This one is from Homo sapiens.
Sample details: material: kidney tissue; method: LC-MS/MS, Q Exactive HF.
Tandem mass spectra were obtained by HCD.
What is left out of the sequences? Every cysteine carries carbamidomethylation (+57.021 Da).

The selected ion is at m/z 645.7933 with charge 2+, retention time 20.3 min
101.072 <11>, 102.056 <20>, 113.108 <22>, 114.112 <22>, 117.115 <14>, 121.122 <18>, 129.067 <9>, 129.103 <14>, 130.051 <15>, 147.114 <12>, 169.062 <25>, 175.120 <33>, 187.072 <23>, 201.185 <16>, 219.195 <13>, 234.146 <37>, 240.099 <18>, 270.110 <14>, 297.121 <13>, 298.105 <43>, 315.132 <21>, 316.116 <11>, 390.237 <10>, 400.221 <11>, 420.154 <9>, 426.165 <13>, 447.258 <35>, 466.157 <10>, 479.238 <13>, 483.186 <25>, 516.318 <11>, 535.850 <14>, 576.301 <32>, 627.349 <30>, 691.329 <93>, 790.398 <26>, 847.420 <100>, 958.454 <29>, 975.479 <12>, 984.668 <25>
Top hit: EGEQGVDEGGVSK
Match probability: 99%
Modifications: none
Elemental formula: C51H83N15O24
Mass error: -1.2 ppm
Matched intensity: 67%
Protein: Ubiquitin-protein ligase E3A (UBE3A, Q05086)
Location: 560-572
Protein's organism: Homo sapiens
Order not shown by the fragments: E1-G2, G10-V11
Fragment ions: 101.072 (immonium Q) | 102.056 (a1) | 129.103 (y1-H2O) | 147.114 (y1) | 169.062 (b2-H2O) | 187.072 (b2) | 234.146 (y2) | 297.121 (internal GEQ-H2O) | 298.105 (b3-H2O) | 315.132 (internal GEQ) | 316.116 (b3) | 390.237 (y4) | 426.165 (b4-H2O) | 447.258 (y5) | 479.238 (y10-H2O 2+) | 483.186 (b5-H2O) | 576.301 (y6) | 691.329 (y7) | 790.398 (y8) | 847.420 (y9) | 958.454 (y10-NH3) | 975.479 (y10)